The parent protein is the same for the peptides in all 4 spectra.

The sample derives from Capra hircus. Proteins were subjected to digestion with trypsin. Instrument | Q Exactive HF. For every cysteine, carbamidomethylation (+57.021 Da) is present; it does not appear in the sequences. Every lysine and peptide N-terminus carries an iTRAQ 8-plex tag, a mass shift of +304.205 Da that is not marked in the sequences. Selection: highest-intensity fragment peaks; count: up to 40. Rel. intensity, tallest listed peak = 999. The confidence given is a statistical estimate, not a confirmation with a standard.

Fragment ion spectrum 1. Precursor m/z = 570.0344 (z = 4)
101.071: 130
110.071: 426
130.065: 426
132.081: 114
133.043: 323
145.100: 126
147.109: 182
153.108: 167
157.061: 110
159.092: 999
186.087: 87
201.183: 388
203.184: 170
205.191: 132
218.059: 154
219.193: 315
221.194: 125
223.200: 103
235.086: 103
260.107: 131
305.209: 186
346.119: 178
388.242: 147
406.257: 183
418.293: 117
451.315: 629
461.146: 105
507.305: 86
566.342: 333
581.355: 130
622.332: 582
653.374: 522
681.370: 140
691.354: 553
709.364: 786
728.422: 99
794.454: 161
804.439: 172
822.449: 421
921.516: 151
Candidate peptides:
1) TTDSIVCGQDGWSDK: confident, 99%
Assignments:
| m/z | ion |
|---|---|
| 159.092 | Imm-W |
| 709.364 | b4 |
| 451.315 | y1 |
| 622.332 | b3 |
| 691.354 | b4-H2O |
| 653.374 | y3 |
| 822.449 | b5 |
| 566.342 | y2 |
| 133.043 | Imm-C(cam) |
| 305.209 | intact tag |
| 406.257 | b1 |
| 346.119 | int. CGQ |
| 804.439 | b5-H2O |
| 794.454 | a5 |
| 218.059 | int. CG |
| 921.516 | b6 |
| 681.370 | a4 |
| 260.107 | int. VC |
| 101.071 | Imm-Q |
| 461.146 | int. CGQD |
| 186.087 | int. GQ |
| 507.305 | b2 |

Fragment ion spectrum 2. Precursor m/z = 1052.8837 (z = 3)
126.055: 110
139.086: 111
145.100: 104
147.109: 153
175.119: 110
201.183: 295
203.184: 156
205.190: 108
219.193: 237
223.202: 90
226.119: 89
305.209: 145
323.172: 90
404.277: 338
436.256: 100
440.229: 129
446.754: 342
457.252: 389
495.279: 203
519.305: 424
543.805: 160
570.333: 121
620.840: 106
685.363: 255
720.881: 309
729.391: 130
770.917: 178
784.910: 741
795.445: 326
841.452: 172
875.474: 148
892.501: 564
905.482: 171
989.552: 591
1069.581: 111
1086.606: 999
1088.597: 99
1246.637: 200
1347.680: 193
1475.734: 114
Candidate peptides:
1) VDCKEEAQIQTCPPPPQIPNAR: confident, 99%
Assignments:
| m/z | ion |
|---|---|
| 1086.606 | y10 |
| 784.910 | b8(2+) |
| 989.552 | y9 |
| 892.501 | y8 |
| 519.305 | b2 |
| 457.252 | y4 |
| 446.754 | y8(2+) |
| 404.277 | b1 |
| 795.445 | y7 |
| 720.881 | b7(2+) |
| 685.363 | b6(2+) |
| 495.279 | y9(2+) |
| 1246.637 | y11 |
| 1347.680 | y12 |
| 841.452 | b9(2+) |
| 905.482 | b10(2+) |
| 543.805 | y10(2+) |
| 875.474 | y8-NH3 |
| 440.229 | y4-NH3 |
| 570.333 | y5 |
| 1475.734 | y13 |
| 1069.581 | y10-NH3 |
| 175.119 | y1 |
| 620.840 | b5(2+) |
| 436.256 | int. PPQI |
| 323.172 | int. PPQ |
| 226.119 | int. PQ |

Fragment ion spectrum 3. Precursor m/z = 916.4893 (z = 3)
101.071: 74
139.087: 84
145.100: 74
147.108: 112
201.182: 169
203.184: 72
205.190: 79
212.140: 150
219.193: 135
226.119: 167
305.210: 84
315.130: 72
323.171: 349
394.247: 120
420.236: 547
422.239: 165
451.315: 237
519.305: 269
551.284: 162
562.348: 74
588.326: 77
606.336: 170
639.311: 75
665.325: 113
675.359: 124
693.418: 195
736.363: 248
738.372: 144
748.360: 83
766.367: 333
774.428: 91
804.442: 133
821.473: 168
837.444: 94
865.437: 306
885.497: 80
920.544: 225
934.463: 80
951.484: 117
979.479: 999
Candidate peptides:
1) DVSCVNPPQVENAIVQNQK: confident, 99%
Assignments:
| m/z | ion |
|---|---|
| 979.479 | b6 |
| 420.236 | b1 |
| 323.171 | int. PPQ |
| 766.367 | b4 |
| 865.437 | b5 |
| 519.305 | b2 |
| 451.315 | y1 |
| 920.544 | y5 |
| 693.418 | y3 |
| 606.336 | b3 |
| 821.473 | y4 |
| 226.119 | int. PQ |
| 422.239 | int. PPQV |
| 738.372 | a4 |
| 804.442 | y4-NH3 |
| 951.484 | a6 |
| 665.325 | int. PPQVEN |
| 837.444 | a5 |
| 305.210 | intact tag |
| 748.360 | b4-H2O |
| 588.326 | b3-H2O |
| 639.311 | int. PQVENA |
| 562.348 | y2-NH3 |
| 101.071 | Imm-Q |
| 315.130 | int. ENA |

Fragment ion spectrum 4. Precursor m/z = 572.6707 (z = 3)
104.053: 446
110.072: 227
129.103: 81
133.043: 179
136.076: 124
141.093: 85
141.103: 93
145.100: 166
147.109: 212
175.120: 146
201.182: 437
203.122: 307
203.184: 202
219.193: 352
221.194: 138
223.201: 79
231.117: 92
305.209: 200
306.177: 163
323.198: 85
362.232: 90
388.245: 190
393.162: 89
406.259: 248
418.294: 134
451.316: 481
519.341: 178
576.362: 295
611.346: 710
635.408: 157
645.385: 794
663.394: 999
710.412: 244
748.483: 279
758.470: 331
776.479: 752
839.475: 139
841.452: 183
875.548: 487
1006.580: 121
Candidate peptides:
1) TLGSIVMVCK: confident, 99%
Assignments:
| m/z | ion |
|---|---|
| 663.394 | b4 |
| 645.385 | b4-H2O |
| 776.479 | b5 |
| 611.346 | y2 |
| 875.548 | b6 |
| 451.316 | y1 |
| 104.053 | Imm-M |
| 758.470 | b5-H2O |
| 576.362 | b3 |
| 748.483 | a5 |
| 406.259 | b1 |
| 710.412 | y3 |
| 305.209 | intact tag |
| 841.452 | y4 |
| 133.043 | Imm-C(cam) |
| 519.341 | b2 |
| 306.177 | y2(2+) |
| 1006.580 | b7 |

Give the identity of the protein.
Complement factor H (CFH, A0A452FF76).

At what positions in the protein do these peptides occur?
TLGSIVMVCK (58-67), TTDSIVCGQDGWSDK (545-559), VDCKEEAQIQTCPPPPQIPNAR (800-821), DVSCVNPPQVENAIVQNQK (1053-1071).

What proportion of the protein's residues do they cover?
66 of 1236 residues (5%).